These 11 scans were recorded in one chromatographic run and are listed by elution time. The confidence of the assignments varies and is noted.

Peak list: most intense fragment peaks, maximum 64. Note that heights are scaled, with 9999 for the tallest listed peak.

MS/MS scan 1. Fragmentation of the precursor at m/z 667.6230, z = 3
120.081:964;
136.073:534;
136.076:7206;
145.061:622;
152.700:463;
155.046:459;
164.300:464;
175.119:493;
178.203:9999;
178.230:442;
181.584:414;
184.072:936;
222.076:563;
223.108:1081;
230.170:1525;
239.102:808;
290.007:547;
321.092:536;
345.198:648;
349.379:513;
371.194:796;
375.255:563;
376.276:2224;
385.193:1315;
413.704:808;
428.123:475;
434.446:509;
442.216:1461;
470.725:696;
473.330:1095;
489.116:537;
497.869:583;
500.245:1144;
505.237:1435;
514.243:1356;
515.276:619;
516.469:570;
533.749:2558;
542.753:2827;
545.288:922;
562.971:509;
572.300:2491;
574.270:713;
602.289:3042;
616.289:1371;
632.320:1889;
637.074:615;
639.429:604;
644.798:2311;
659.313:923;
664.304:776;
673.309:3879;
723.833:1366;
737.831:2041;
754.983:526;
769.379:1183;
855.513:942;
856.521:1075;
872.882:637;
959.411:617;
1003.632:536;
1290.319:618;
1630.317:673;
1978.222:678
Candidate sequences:
1. (tmt)-GGSGGSHGGGSGFGGESGGSYG [99%]
Fragment assignments:
120.081:964 Imm-F;
136.073:534 ?;
136.076:7206 Imm-Y;
145.061:622 int(GS);
152.700:463 ?;
155.046:459 ?;
164.300:464 ?;
175.119:493 ?;
178.203:9999 ?;
178.230:442 ?;
181.584:414 ?;
184.072:936 ?;
222.076:563 ?;
223.108:1081 ?;
230.170:1525 cleaved tag;
239.102:808 y2;
290.007:547 ?;
321.092:536 ?;
345.198:648 ?;
349.379:513 ?;
371.194:796 ?;
375.255:563 ?;
376.276:2224 ?;
385.193:1315 b7 2+;
413.704:808 b8 2+;
428.123:475 ?;
434.446:509 ?;
442.216:1461 b9 2+;
470.725:696 b10 2+;
473.330:1095 ?;
489.116:537 ?;
497.869:583 ?;
500.245:1144 ?;
505.237:1435 b11-H2O 2+;
514.243:1356 b11 2+;
515.276:619 ?;
516.469:570 ?;
533.749:2558 b12-H2O 2+;
542.753:2827 b12 2+;
545.288:922 b5;
562.971:509 ?;
572.300:2491 ?;
574.270:713 ?;
602.289:3042 ?;
616.289:1371 b13 2+;
632.320:1889 b6;
637.074:615 ?;
639.429:604 ?;
644.798:2311 b14 2+;
659.313:923 ?;
664.304:776 b15-H2O 2+;
673.309:3879 b15 2+;
723.833:1366 ?;
737.831:2041 b16 2+;
754.983:526 ?;
769.379:1183 b7;
855.513:942 ?;
856.521:1075 ?;
872.882:637 b20-H2O 2+;
959.411:617 ?;
1003.632:536 ?;
1290.319:618 ?;
1630.317:673 ?;
1978.222:678 ?

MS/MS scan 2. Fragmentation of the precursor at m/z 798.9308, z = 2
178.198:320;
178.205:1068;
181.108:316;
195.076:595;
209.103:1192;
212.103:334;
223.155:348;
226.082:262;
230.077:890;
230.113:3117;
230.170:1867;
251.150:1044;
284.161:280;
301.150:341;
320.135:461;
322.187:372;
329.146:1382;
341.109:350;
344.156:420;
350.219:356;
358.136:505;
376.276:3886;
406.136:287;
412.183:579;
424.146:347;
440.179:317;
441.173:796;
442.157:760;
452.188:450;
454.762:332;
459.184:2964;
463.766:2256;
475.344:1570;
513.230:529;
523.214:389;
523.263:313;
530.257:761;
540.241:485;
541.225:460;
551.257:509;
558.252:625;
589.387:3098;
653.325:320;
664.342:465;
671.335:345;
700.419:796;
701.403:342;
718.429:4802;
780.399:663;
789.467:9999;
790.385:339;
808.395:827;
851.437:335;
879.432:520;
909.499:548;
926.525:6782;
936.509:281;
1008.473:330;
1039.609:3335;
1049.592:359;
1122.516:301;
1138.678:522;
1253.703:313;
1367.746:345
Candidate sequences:
1. TQNDVLHAENVK(tmt) [99%]
Fragment assignments:
178.198:320 ?;
178.205:1068 ?;
181.108:316 int(HA-CO);
195.076:595 ?;
209.103:1192 int(HA);
212.103:334 b2-H2O;
223.155:348 int(LH-CO);
226.082:262 ?;
230.077:890 int(ND);
230.113:3117 b2;
230.170:1867 cleaved tag;
251.150:1044 int(LH);
284.161:280 ?;
301.150:341 ?;
320.135:461 ?;
322.187:372 int(LHA);
329.146:1382 int(NDV);
341.109:350 ?;
344.156:420 b3;
350.219:356 int(VLH);
358.136:505 int(QND);
376.276:3886 y1;
406.136:287 ?;
412.183:579 ?;
424.146:347 ?;
440.179:317 ?;
441.173:796 b4-H2O;
442.157:760 b4-NH3;
452.188:450 int(HAEN);
454.762:332 y6-H2O 2+;
459.184:2964 b4;
463.766:2256 y6 2+;
475.344:1570 y2;
513.230:529 ?;
523.214:389 ?;
523.263:313 ?;
530.257:761 a5;
540.241:485 b5-H2O;
541.225:460 b5-NH3;
551.257:509 ?;
558.252:625 b5;
589.387:3098 y3;
653.325:320 b6-H2O;
664.342:465 ?;
671.335:345 b6;
700.419:796 y4-H2O;
701.403:342 y4-NH3;
718.429:4802 y4;
780.399:663 a7;
789.467:9999 y5;
790.385:339 b7-H2O;
808.395:827 b7;
851.437:335 a8;
879.432:520 b8;
909.499:548 y6-NH3;
926.525:6782 y6;
936.509:281 ?;
1008.473:330 b9;
1039.609:3335 y7;
1049.592:359 ?;
1122.516:301 b10;
1138.678:522 y8;
1253.703:313 y9;
1367.746:345 y10

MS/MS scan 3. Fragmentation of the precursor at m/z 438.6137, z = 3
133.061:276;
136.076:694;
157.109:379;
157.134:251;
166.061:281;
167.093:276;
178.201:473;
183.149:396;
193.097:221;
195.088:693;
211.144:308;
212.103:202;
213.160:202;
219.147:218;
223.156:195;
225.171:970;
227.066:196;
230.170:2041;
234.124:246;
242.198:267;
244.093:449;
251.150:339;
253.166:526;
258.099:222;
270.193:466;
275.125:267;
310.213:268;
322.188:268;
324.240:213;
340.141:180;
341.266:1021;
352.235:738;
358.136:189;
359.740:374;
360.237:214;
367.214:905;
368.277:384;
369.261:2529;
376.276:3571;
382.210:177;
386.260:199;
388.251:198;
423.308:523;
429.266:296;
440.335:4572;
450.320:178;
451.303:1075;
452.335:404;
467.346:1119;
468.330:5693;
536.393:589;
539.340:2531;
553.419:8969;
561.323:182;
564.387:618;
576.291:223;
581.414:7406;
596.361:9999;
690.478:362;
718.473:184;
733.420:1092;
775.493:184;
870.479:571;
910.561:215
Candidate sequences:
1. RIVVLHGYK(tmt) [99%]
Fragment assignments:
133.061:276 ?;
136.076:694 Imm-Y;
157.109:379 ?;
157.134:251 ?;
166.061:281 ?;
167.093:276 int(HG-CO);
178.201:473 ?;
183.149:396 ?;
193.097:221 ?;
195.088:693 int(HG);
211.144:308 ?;
212.103:202 ?;
213.160:202 int(IV);
219.147:218 ?;
223.156:195 int(LH-CO);
225.171:970 ?;
227.066:196 ?;
230.170:2041 cleaved tag;
234.124:246 ?;
242.198:267 a2;
244.093:449 ?;
251.150:339 int(LH);
253.166:526 b2-NH3;
258.099:222 ?;
270.193:466 b2;
275.125:267 ?;
310.213:268 ?;
322.188:268 ?;
324.240:213 ?;
340.141:180 ?;
341.266:1021 a3;
352.235:738 b3-NH3;
358.136:189 ?;
359.740:374 b6 2+;
360.237:214 ?;
367.214:905 y4 2+;
368.277:384 ?;
369.261:2529 b3;
376.276:3571 y1;
382.210:177 ?;
386.260:199 ?;
388.251:198 b7 2+;
423.308:523 ?;
429.266:296 ?;
440.335:4572 a4;
450.320:178 b4-H2O;
451.303:1075 b4-NH3;
452.335:404 ?;
467.346:1119 ?;
468.330:5693 b4;
536.393:589 ?;
539.340:2531 y2;
553.419:8969 a5;
561.323:182 ?;
564.387:618 b5-NH3;
576.291:223 ?;
581.414:7406 b5;
596.361:9999 y3;
690.478:362 a6;
718.473:184 b6;
733.420:1092 y4;
775.493:184 b7;
870.479:571 ?;
910.561:215 ?

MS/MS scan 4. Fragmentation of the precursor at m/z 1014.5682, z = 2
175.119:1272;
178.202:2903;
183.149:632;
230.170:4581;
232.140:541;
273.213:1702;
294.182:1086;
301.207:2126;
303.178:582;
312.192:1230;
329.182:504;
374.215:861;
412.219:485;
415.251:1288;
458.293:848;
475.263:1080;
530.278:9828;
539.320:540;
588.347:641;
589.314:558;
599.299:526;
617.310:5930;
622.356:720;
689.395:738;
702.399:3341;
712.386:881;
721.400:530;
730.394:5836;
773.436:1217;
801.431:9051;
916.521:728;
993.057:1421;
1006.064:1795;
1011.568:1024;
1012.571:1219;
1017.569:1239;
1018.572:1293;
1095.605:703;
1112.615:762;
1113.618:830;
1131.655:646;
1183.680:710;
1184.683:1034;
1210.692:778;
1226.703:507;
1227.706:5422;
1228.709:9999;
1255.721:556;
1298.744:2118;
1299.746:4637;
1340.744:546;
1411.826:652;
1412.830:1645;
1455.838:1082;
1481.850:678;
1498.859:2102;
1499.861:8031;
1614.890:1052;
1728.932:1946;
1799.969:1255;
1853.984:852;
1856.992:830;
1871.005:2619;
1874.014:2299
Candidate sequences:
1. (tmt)-ANDSLAPITLNTITAAGR [99%]
Fragment assignments:
175.119:1272 y1;
178.202:2903 ?;
183.149:632 ?;
230.170:4581 cleaved tag;
232.140:541 y2;
273.213:1702 a1;
294.182:1086 int(PIT-H2O);
301.207:2126 b1;
303.178:582 y3;
312.192:1230 int(PIT);
329.182:504 int(TLN);
374.215:861 y4;
412.219:485 ?;
415.251:1288 b2;
458.293:848 ?;
475.263:1080 y5;
530.278:9828 b3;
539.320:540 int(PITLN);
588.347:641 y6;
589.314:558 a4;
599.299:526 b4-H2O;
617.310:5930 b4;
622.356:720 ?;
689.395:738 y7;
702.399:3341 a5;
712.386:881 b5-H2O;
721.400:530 ?;
730.394:5836 b5;
773.436:1217 a6;
801.431:9051 b6;
916.521:728 y9;
993.057:1421 ?;
1006.064:1795 precursor-NH3 2+;
1011.568:1024 b8;
1012.571:1219 b8 isotope;
1017.569:1239 y10;
1018.572:1293 y10 isotope;
1095.605:703 ?;
1112.615:762 b9;
1113.618:830 y11-NH3;
1131.655:646 ?;
1183.680:710 ?;
1184.683:1034 ?;
1210.692:778 ?;
1226.703:507 ?;
1227.706:5422 y12;
1228.709:9999 ?;
1255.721:556 ?;
1298.744:2118 y13;
1299.746:4637 ?;
1340.744:546 ?;
1411.826:652 y14;
1412.830:1645 ?;
1455.838:1082 ?;
1481.850:678 ?;
1498.859:2102 y15;
1499.861:8031 ?;
1614.890:1052 ?;
1728.932:1946 ?;
1799.969:1255 ?;
1853.984:852 ?;
1856.992:830 ?;
1871.005:2619 ?;
1874.014:2299 ?

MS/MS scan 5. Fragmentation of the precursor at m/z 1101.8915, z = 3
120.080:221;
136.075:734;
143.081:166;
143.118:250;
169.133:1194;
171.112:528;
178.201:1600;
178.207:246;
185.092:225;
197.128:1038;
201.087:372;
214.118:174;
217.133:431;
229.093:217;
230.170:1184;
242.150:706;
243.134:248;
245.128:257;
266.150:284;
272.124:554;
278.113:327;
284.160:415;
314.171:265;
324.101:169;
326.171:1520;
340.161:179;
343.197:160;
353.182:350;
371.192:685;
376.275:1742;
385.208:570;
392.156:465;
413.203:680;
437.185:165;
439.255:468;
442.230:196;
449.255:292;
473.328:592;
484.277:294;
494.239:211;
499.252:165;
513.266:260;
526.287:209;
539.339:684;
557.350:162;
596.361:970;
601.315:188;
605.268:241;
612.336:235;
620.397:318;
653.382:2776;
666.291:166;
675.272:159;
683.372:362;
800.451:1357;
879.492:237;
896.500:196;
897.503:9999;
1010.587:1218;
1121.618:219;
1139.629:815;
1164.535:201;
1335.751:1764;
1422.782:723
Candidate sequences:
1. VAAELQAGTC(cam)YINNYNVSPVELPFGGYK(tmt) [99%]
Fragment assignments:
120.080:221 Imm-F;
136.075:734 Imm-Y;
143.081:166 int(AA);
143.118:250 a2;
169.133:1194 int(PV-CO);
171.112:528 b2;
178.201:1600 ?;
178.207:246 ?;
185.092:225 int(SP);
197.128:1038 int(PV);
201.087:372 int(AE);
214.118:174 int(NV);
217.133:431 int(PF-CO);
229.093:217 int(NN);
230.170:1184 cleaved tag;
242.150:706 b3;
243.134:248 int(EL);
245.128:257 int(PF);
266.150:284 int(VSP-H2O);
272.124:554 int(AAE);
278.113:327 int(NY);
284.160:415 int(VSP);
314.171:265 int(AEL);
324.101:169 int(C(cam)Y);
326.171:1520 int(PVE);
340.161:179 ?;
343.197:160 a4;
353.182:350 b4-H2O;
371.192:685 b4;
376.275:1742 y1;
385.208:570 int(AAEL);
392.156:465 int(NNY);
413.203:680 int(SPVE);
437.185:165 int(C(cam)YI);
439.255:468 int(PVEL);
442.230:196 int(AELQ);
449.255:292 y6 2+;
473.328:592 ?;
484.277:294 b5;
494.239:211 ?;
499.252:165 ?;
513.266:260 ?;
526.287:209 ?;
539.339:684 y2;
557.350:162 ?;
596.361:970 y3;
601.315:188 ?;
605.268:241 ?;
612.336:235 b6;
620.397:318 ?;
653.382:2776 y4;
666.291:166 ?;
675.272:159 ?;
683.372:362 b7;
800.451:1357 y5;
879.492:237 ?;
896.500:196 ?;
897.503:9999 y6;
1010.587:1218 y7;
1121.618:219 y8-H2O;
1139.629:815 y8;
1164.535:201 b11;
1335.751:1764 y10;
1422.782:723 y11

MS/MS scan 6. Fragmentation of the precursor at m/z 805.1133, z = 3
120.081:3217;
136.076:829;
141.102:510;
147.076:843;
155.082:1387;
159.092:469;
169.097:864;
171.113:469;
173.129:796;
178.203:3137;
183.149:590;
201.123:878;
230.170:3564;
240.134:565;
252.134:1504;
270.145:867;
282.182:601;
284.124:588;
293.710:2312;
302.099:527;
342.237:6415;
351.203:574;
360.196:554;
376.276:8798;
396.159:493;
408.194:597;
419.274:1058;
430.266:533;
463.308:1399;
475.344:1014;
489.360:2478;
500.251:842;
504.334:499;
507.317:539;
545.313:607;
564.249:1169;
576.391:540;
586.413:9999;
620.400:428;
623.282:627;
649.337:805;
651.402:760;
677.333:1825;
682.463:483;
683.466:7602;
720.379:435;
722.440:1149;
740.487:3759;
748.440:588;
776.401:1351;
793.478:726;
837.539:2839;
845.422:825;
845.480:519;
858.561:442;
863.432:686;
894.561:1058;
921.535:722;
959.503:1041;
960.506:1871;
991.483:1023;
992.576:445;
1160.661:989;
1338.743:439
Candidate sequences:
1. LSVPATFM(ox)LVSLDEGPGPPIK(tmt) [95%]
Fragment assignments:
120.081:3217 Imm-F;
136.076:829 ?;
141.102:510 int(PA-CO);
147.076:843 ?;
155.082:1387 int(GP);
159.092:469 ?;
169.097:864 int(PA);
171.113:469 ?;
173.129:796 a2;
178.203:3137 ?;
183.149:590 ?;
201.123:878 b2;
230.170:3564 cleaved tag;
240.134:565 ?;
252.134:1504 int(PGP);
270.145:867 int(PAT);
282.182:601 b3-H2O;
284.124:588 int(EGP);
293.710:2312 y3 2+;
302.099:527 int(DEG);
342.237:6415 y4 2+;
351.203:574 ?;
360.196:554 int(M(ox)LV);
376.276:8798 y1;
396.159:493 int(TFM(ox));
408.194:597 int(FM(ox)L);
419.274:1058 y6 2+;
430.266:533 ?;
463.308:1399 ?;
475.344:1014 ?;
489.360:2478 y2;
500.251:842 ?;
504.334:499 ?;
507.317:539 ?;
545.313:607 ?;
564.249:1169 int(PATFM(ox));
576.391:540 ?;
586.413:9999 y3;
620.400:428 ?;
623.282:627 ?;
649.337:805 ?;
651.402:760 ?;
677.333:1825 int(PATFM(ox)L);
682.463:483 ?;
683.466:7602 y4;
720.379:435 ?;
722.440:1149 ?;
740.487:3759 y5;
748.440:588 ?;
776.401:1351 ?;
793.478:726 ?;
837.539:2839 y6;
845.422:825 b8-H2O;
845.480:519 ?;
858.561:442 ?;
863.432:686 b8;
894.561:1058 y7;
921.535:722 ?;
959.503:1041 ?;
960.506:1871 ?;
991.483:1023 ?;
992.576:445 ?;
1160.661:989 ?;
1338.743:439 y11

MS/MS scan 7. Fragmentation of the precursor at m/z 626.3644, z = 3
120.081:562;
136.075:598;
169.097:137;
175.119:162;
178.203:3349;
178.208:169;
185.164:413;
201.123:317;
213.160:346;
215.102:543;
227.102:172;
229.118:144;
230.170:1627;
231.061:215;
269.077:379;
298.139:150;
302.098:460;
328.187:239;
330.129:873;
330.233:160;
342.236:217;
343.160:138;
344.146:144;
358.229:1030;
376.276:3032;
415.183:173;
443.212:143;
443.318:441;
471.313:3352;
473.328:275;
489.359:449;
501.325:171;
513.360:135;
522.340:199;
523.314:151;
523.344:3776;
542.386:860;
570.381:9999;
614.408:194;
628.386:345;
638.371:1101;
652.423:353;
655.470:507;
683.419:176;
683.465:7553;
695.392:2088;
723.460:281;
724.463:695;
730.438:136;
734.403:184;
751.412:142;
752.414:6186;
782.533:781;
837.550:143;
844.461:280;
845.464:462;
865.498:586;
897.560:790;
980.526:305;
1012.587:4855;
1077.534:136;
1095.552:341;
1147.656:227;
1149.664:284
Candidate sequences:
1. (tmt)-GALVIVN(deam)DLGGDFK(tmt) [99%]
Fragment assignments:
120.081:562 Imm-F;
136.075:598 ?;
169.097:137 ?;
175.119:162 ?;
178.203:3349 ?;
178.208:169 ?;
185.164:413 int(LV-CO);
201.123:317 int(DL-CO);
213.160:346 int(LV);
215.102:543 int(VN(deam));
227.102:172 ?;
229.118:144 int(DL);
230.170:1627 cleaved tag;
231.061:215 int(N(deam)D);
269.077:379 ?;
298.139:150 ?;
302.098:460 ?;
328.187:239 int(IVN(deam));
330.129:873 int(VN(deam)D);
330.233:160 a2;
342.236:217 ?;
343.160:138 int(DLGG);
344.146:144 int(N(deam)DL);
358.229:1030 b2;
376.276:3032 y1;
415.183:173 ?;
443.212:143 int(IVN(deam)D);
443.318:441 a3;
471.313:3352 b3;
473.328:275 ?;
489.359:449 ?;
501.325:171 ?;
513.360:135 ?;
522.340:199 ?;
523.314:151 ?;
523.344:3776 y2;
542.386:860 a4;
570.381:9999 b4;
614.408:194 ?;
628.386:345 ?;
638.371:1101 y3;
652.423:353 ?;
655.470:507 a5;
683.419:176 ?;
683.465:7553 b5;
695.392:2088 y4;
723.460:281 ?;
724.463:695 ?;
730.438:136 ?;
734.403:184 y5-H2O;
751.412:142 ?;
752.414:6186 y5;
782.533:781 b6;
837.550:143 ?;
844.461:280 ?;
845.464:462 ?;
865.498:586 y6;
897.560:790 b7;
980.526:305 y7;
1012.587:4855 b8;
1077.534:136 y8-H2O;
1095.552:341 y8;
1147.656:227 ?;
1149.664:284 ?

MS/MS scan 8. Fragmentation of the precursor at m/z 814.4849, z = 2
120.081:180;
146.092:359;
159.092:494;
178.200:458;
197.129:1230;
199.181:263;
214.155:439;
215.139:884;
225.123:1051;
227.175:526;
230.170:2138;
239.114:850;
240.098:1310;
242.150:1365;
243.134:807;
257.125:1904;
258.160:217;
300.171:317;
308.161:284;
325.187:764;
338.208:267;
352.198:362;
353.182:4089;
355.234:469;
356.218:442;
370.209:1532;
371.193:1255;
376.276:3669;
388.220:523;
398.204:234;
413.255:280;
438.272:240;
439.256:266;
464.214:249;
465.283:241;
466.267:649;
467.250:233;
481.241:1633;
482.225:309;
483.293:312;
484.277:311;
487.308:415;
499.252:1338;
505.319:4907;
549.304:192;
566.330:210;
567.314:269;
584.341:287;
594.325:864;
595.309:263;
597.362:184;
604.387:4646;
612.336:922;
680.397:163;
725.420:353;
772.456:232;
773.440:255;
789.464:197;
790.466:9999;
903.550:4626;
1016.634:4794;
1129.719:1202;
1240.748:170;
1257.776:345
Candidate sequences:
1. ELQQILIWVEK(tmt) [99%]
Fragment assignments:
120.081:180 ?;
146.092:359 ?;
159.092:494 Imm-W;
178.200:458 ?;
197.129:1230 ?;
199.181:263 int(IL-CO);
214.155:439 int(LQ-CO);
215.139:884 a2;
225.123:1051 b2-H2O;
227.175:526 int(IL);
230.170:2138 cleaved tag;
239.114:850 ?;
240.098:1310 ?;
242.150:1365 int(LQ);
243.134:807 b2;
257.125:1904 int(QQ);
258.160:217 ?;
300.171:317 int(IW);
308.161:284 ?;
325.187:764 ?;
338.208:267 ?;
352.198:362 ?;
353.182:4089 b3-H2O;
355.234:469 int(QIL);
356.218:442 ?;
370.209:1532 int(LQQ);
371.193:1255 b3;
376.276:3669 y1;
388.220:523 ?;
398.204:234 ?;
413.255:280 int(LIW);
438.272:240 ?;
439.256:266 ?;
464.214:249 ?;
465.283:241 ?;
466.267:649 ?;
467.250:233 ?;
481.241:1633 b4-H2O;
482.225:309 b4-NH3;
483.293:312 int(LQQI);
484.277:311 ?;
487.308:415 y2-H2O;
499.252:1338 b4;
505.319:4907 y2;
549.304:192 ?;
566.330:210 ?;
567.314:269 ?;
584.341:287 a5;
594.325:864 b5-H2O;
595.309:263 b5-NH3;
597.362:184 ?;
604.387:4646 y3;
612.336:922 b5;
680.397:163 ?;
725.420:353 b6;
772.456:232 y4-H2O;
773.440:255 y4-NH3;
789.464:197 ?;
790.466:9999 y4;
903.550:4626 y5;
1016.634:4794 y6;
1129.719:1202 y7;
1240.748:170 y8-NH3;
1257.776:345 y8

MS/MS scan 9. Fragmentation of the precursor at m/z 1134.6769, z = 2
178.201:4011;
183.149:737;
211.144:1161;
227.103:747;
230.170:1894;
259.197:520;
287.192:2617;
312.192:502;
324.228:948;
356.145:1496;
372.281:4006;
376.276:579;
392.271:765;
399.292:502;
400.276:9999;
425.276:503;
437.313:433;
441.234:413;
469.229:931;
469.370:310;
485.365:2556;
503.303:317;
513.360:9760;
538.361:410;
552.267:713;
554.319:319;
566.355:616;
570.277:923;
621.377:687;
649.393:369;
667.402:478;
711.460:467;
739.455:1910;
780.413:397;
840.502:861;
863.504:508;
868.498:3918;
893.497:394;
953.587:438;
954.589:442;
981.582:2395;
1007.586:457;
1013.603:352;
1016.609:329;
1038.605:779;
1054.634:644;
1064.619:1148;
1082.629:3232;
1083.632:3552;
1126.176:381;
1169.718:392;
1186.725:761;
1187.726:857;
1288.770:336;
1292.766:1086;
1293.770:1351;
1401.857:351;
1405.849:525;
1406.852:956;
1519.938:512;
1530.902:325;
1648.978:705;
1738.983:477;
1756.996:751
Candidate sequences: none found

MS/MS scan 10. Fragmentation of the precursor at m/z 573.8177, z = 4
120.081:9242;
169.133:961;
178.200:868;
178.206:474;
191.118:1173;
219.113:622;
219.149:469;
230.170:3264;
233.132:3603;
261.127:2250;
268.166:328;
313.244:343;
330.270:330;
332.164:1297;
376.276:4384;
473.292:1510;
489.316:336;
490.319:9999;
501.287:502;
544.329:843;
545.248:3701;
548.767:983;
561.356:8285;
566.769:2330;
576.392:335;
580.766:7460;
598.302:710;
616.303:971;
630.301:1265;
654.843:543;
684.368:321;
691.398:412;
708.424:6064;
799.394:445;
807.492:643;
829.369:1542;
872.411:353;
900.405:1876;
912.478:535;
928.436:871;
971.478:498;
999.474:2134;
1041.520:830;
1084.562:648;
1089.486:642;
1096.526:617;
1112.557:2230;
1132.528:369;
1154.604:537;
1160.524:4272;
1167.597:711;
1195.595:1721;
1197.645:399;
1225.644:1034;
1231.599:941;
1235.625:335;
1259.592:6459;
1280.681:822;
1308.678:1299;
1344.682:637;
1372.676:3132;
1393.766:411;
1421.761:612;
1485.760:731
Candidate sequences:
1. M(ox)LAEDELRDAVLLVFANK(tmt) [99%]
Fragment assignments:
120.081:9242 Imm-F;
169.133:961 ?;
178.200:868 ?;
178.206:474 ?;
191.118:1173 int(FA-CO);
219.113:622 int(FA);
219.149:469 ?;
230.170:3264 cleaved tag;
233.132:3603 a2;
261.127:2250 b2;
268.166:328 b3-CH4SO;
313.244:343 ?;
330.270:330 ?;
332.164:1297 b3;
376.276:4384 y1;
473.292:1510 y2-NH3;
489.316:336 ?;
490.319:9999 y2;
501.287:502 ?;
544.329:843 y3-NH3;
545.248:3701 b9 2+;
548.767:983 ?;
561.356:8285 y3;
566.769:2330 ?;
576.392:335 ?;
580.766:7460 b10 2+;
598.302:710 ?;
616.303:971 ?;
630.301:1265 b11 2+;
654.843:543 ?;
684.368:321 ?;
691.398:412 y4-NH3;
708.424:6064 y4;
799.394:445 ?;
807.492:643 y5;
829.369:1542 ?;
872.411:353 ?;
900.405:1876 ?;
912.478:535 ?;
928.436:871 ?;
971.478:498 ?;
999.474:2134 ?;
1041.520:830 ?;
1084.562:648 ?;
1089.486:642 b9;
1096.526:617 b10-CH4SO;
1112.557:2230 ?;
1132.528:369 a10;
1154.604:537 ?;
1160.524:4272 b10;
1167.597:711 ?;
1195.595:1721 b11-CH4SO;
1197.645:399 ?;
1225.644:1034 ?;
1231.599:941 a11;
1235.625:335 ?;
1259.592:6459 b11;
1280.681:822 ?;
1308.678:1299 b12-CH4SO;
1344.682:637 a12;
1372.676:3132 b12;
1393.766:411 ?;
1421.761:612 b13-CH4SO;
1485.760:731 b13

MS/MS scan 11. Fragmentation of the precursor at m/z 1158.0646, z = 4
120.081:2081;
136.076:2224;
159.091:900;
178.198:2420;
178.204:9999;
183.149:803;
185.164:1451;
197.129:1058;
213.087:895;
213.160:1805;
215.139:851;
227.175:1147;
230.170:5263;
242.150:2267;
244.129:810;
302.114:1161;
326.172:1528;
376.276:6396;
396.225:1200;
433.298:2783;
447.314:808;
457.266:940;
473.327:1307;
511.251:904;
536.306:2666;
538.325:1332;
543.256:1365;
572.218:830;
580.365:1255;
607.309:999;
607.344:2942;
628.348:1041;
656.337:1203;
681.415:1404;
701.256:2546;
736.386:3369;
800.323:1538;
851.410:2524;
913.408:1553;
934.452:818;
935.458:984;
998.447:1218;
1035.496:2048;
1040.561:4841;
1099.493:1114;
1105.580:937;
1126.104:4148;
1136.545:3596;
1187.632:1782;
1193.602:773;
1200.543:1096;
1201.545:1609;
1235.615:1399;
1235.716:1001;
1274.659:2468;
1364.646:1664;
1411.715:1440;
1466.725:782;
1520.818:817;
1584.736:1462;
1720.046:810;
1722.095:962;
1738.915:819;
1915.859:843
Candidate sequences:
1. LQWDIPGEC(cam)QEVIETSLSSASFLANDVDLHSFPFDTFGK(tmt) [90%]
Fragment assignments:
120.081:2081 Imm-F;
136.076:2224 ?;
159.091:900 Imm-W;
178.198:2420 ?;
178.204:9999 ?;
183.149:803 ?;
185.164:1451 ?;
197.129:1058 ?;
213.087:895 ?;
213.160:1805 ?;
215.139:851 ?;
227.175:1147 ?;
230.170:5263 cleaved tag;
242.150:2267 b2;
244.129:810 ?;
302.114:1161 ?;
326.172:1528 int(DIP);
376.276:6396 y1;
396.225:1200 ?;
433.298:2783 y2;
447.314:808 ?;
457.266:940 ?;
473.327:1307 ?;
511.251:904 ?;
536.306:2666 ?;
538.325:1332 ?;
543.256:1365 b4;
572.218:830 ?;
580.365:1255 y3;
607.309:999 ?;
607.344:2942 ?;
628.348:1041 a5;
656.337:1203 b5;
681.415:1404 y4;
701.256:2546 int(PGEC(cam)QE);
736.386:3369 ?;
800.323:1538 ?;
851.410:2524 ?;
913.408:1553 ?;
934.452:818 ?;
935.458:984 ?;
998.447:1218 ?;
1035.496:2048 ?;
1040.561:4841 y7;
1099.493:1114 b9;
1105.580:937 ?;
1126.104:4148 ?;
1136.545:3596 ?;
1187.632:1782 y8;
1193.602:773 y19 2+;
1200.543:1096 ?;
1201.545:1609 ?;
1235.615:1399 ?;
1235.716:1001 ?;
1274.659:2468 y9;
1364.646:1664 ?;
1411.715:1440 y10;
1466.725:782 y25 2+;
1520.818:817 ?;
1584.736:1462 ?;
1720.046:810 ?;
1722.095:962 ?;
1738.915:819 y13;
1915.859:843 ?

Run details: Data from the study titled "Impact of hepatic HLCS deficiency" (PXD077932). The sample derives from Mus musculus. Sample details: run type: fraction series; material: liver; genotype: Hlcs floxed; time: 24 h fasted; tmt mix: eGFP-injected control and iCre-injected Hlcs liver knockout; fraction: 5. Digested with trypsin. The spectra come from Orbitrap Fusion Lumos, and fragmentation was by HCD.